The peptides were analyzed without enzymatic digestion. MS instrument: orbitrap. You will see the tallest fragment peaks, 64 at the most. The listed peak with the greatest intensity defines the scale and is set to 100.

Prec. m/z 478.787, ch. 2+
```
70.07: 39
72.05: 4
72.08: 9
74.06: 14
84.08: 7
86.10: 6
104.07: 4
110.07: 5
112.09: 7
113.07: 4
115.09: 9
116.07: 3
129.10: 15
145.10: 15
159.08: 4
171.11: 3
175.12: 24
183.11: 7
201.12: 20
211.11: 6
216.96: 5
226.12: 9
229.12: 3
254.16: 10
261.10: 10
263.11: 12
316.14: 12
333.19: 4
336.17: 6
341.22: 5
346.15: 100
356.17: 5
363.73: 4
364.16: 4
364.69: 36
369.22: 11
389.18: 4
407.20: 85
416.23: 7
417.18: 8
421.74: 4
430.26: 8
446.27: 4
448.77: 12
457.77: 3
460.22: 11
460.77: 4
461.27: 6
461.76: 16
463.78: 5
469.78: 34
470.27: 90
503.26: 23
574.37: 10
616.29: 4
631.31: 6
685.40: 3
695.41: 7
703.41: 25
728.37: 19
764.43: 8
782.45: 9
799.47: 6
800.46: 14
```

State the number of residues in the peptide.
A total of 8 residues.

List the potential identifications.
PREKLASR (99%)

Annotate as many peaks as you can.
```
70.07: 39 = P immonium
72.05: 4 = ?
72.08: 9 = ?
74.06: 14 = ?
84.08: 7 = K-NH3 immonium
86.10: 6 = L/I immonium
104.07: 4 = ?
110.07: 5 = ?
112.09: 7 = R-NH3 immonium
113.07: 4 = ?
115.09: 9 = ?
116.07: 3 = ?
129.10: 15 = ?
145.10: 15 = ?
159.08: 4 = ?
171.11: 3 = ?
175.12: 24 = y1
183.11: 7 = ?
201.12: 20 = ?
211.11: 6 = ?
216.96: 5 = ?
226.12: 9 = ?
229.12: 3 = ?
254.16: 10 = b2
261.10: 10 = ?
263.11: 12 = ?
316.14: 12 = ?
333.19: 4 = y3
336.17: 6 = ?
341.22: 5 = ?
346.15: 100 = ?
356.17: 5 = ?
363.73: 4 = ?
364.16: 4 = ?
364.69: 36 = ?
369.22: 11 = ?
389.18: 4 = ?
407.20: 85 = ?
416.23: 7 = ?
417.18: 8 = ?
421.74: 4 = y7-NH3++
430.26: 8 = y7++
446.27: 4 = y4
448.77: 12 = ?
457.77: 3 = ?
460.22: 11 = ?
460.77: 4 = ?
461.27: 6 = ?
461.76: 16 = ?
463.78: 5 = ?
469.78: 34 = prec-H2O++
470.27: 90 = prec-NH3++
503.26: 23 = ?
574.37: 10 = y5
616.29: 4 = ?
631.31: 6 = ?
685.40: 3 = y6-H2O
695.41: 7 = ?
703.41: 25 = y6
728.37: 19 = ?
764.43: 8 = ?
782.45: 9 = b7
799.47: 6 = ?
800.46: 14 = ?
```

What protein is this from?
La-related protein 1 (LARP1, Q6PKG0), residues 264 to 271.

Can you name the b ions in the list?
b2 and b7.